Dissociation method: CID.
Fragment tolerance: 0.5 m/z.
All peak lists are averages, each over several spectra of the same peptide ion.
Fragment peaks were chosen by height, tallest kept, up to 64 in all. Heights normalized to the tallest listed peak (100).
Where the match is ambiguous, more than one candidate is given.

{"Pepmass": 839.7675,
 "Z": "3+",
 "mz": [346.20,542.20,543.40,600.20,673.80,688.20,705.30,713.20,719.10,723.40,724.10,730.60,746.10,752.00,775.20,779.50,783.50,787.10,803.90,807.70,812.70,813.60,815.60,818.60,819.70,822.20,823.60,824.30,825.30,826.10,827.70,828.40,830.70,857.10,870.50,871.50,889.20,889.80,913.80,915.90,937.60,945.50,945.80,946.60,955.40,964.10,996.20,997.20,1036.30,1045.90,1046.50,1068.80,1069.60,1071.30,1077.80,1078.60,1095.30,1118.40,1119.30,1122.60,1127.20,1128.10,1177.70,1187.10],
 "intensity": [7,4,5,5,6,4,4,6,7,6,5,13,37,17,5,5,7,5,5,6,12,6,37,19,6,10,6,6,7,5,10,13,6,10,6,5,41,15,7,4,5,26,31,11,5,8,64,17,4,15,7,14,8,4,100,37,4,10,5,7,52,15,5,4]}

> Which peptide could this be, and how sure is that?
YTVYTIM(+15.99)GLNM(+15.99)IFHLIQATGAK 0.99

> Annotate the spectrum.
730.60 = y13²⁺, 787.10 = y14²⁺, 815.60 = y15²⁺, 889.20 = y16²⁺, 945.80 = y17²⁺, 996.20 = y18²⁺, 1077.80 = y19²⁺, 1127.20 = y20²⁺, 752.00 = y20³⁺, 783.50 = y8-H2O, 346.20 = b3-H2O, 723.40 = b6-H2O, 870.50 = b7-H2O

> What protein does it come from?
Secretory component protein psh3 (psh3, Q9Y876), residues 73 to 94.

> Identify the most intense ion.
The ion at m/z 1077.80 is y19²⁺, corresponding to the last 19 residues (YTIMGLNMIFHLIQATGAK), charge 2+.